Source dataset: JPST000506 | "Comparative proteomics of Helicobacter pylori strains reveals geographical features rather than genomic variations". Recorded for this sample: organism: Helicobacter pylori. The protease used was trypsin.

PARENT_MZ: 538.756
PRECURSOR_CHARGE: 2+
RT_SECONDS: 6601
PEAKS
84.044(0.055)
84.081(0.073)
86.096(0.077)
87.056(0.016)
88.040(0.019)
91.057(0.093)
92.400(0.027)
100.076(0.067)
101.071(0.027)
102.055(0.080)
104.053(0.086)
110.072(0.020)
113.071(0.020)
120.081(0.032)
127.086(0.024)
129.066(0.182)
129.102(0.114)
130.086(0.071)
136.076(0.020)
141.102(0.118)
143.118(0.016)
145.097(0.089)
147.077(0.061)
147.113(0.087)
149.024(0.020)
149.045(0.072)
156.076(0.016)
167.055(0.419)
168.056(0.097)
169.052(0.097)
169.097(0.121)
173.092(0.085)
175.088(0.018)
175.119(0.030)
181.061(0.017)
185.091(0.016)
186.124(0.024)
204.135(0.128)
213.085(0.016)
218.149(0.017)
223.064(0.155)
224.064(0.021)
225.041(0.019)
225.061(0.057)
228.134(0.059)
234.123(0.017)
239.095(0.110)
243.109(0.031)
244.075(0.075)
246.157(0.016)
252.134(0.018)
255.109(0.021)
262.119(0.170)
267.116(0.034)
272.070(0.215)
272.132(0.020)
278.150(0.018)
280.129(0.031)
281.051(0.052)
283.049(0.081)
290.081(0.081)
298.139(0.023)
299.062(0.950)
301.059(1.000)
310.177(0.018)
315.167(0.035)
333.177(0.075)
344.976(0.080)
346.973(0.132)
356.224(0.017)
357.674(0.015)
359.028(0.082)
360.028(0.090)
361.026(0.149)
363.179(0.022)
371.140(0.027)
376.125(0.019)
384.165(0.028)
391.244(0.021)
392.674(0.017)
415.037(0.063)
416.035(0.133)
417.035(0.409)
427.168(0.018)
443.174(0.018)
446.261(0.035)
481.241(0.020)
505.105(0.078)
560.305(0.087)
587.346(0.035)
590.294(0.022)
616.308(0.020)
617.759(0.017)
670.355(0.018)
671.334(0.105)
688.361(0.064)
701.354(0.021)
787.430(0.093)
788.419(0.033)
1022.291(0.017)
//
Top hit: EC(+57.02)VQNLE(+57.02)K
ID confidence: low, 40%
Precursor neutral mass: 1075.497 Da
Peaks accounted for: [(147.113, "y1"), (333.177, "y2"), (446.261, "y3"), (560.305, "y4"), (688.361, "y5"), (787.430, "y6"), (290.081, "b2"), (129.102, "y1-H2O"), (130.086, "y1-NH3"), (315.167, "y2-H2O"), (670.355, "y5-H2O"), (671.334, "y5-NH3"), (272.070, "b2-H2O"), (371.140, "b3-H2O"), (102.055, "a1"), (84.044, "immonium E-H2O"), (84.081, "immonium K-NH3"), (86.096, "immonium L/I"), (87.056, "immonium N"), (101.071, "immonium Q")]